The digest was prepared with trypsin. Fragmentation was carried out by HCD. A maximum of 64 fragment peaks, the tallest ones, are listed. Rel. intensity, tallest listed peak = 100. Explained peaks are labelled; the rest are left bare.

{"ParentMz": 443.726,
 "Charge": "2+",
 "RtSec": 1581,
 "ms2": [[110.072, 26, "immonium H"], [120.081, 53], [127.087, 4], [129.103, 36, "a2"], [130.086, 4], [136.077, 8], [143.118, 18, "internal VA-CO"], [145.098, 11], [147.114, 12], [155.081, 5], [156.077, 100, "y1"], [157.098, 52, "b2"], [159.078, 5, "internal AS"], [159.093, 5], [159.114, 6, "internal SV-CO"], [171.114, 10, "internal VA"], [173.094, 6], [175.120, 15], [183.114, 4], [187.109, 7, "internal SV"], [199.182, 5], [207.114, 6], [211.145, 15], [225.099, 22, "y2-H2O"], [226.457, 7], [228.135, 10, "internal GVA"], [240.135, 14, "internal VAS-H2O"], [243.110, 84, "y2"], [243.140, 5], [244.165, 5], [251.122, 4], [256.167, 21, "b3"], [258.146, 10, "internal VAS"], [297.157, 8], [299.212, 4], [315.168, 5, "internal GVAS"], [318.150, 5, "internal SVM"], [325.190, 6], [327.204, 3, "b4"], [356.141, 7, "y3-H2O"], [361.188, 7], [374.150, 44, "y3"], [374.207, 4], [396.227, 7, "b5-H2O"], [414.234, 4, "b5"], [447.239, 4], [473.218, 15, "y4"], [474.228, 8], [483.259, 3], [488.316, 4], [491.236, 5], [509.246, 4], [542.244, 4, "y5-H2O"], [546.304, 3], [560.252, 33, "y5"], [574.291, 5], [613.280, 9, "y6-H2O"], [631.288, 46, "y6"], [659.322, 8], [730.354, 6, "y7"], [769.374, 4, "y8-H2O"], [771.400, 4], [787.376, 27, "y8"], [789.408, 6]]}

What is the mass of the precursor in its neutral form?
From (m/z − 1.00728) × 2 we get 885.437 Da.

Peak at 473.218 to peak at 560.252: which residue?
The peaks are 87.034 apart, matching serine (S) with residue mass 87.032.

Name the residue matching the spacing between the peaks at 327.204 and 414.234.
Measured gap 87.030 versus residue mass 87.032: a match to serine (S).

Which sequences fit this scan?
VGVASVMSH
P(correct): 0.99

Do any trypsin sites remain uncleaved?
None present.

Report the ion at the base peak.
The identity of the m/z 156.077 peak is y1: the last residue (H), charge 1+.

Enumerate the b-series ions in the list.
b2, b3, b4 and b5.

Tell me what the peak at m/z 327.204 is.
m/z 327.204, ion b4, the first 4 residues (VGVA), charge 1+.